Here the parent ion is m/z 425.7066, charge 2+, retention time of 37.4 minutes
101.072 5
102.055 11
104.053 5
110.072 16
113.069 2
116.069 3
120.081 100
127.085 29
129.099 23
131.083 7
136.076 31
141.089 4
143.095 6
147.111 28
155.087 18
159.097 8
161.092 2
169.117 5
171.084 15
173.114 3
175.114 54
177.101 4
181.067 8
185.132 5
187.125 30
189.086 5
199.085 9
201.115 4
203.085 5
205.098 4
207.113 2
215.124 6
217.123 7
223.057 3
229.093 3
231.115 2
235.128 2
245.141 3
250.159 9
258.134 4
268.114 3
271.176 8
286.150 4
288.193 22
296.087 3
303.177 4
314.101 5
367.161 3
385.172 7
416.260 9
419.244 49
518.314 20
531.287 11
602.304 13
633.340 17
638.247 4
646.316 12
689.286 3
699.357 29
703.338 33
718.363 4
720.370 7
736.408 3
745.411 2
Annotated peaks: 303.177 [y2], 416.260 [y3], 531.287 [y4], 646.316 [y5], 703.338 [y6], 205.098 [b2], 286.150 [y2-17], 177.101 [a2], 101.072 [Q immonium], 120.081 [F immonium]
Best match: FGDDLQR
How sure: 99%
Other possibilities: none close
Modifications: none; Monoisotopic mass: 849.3981 Da; Protein: Myb-like domain-containing protein (CUNH17orf49, A0A8V0X7S9); Precursor neutral mass: 849.399 Da

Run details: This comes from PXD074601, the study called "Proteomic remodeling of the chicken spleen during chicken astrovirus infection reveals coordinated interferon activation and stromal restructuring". This sample is of Gallus gallus origin. Recorded for this sample: strain: specific-pathogen-free White Leghorn; material: spleen; time: 4 days post-infection. Proteins were cut into peptides with trypsin. The data come from Q Exactive.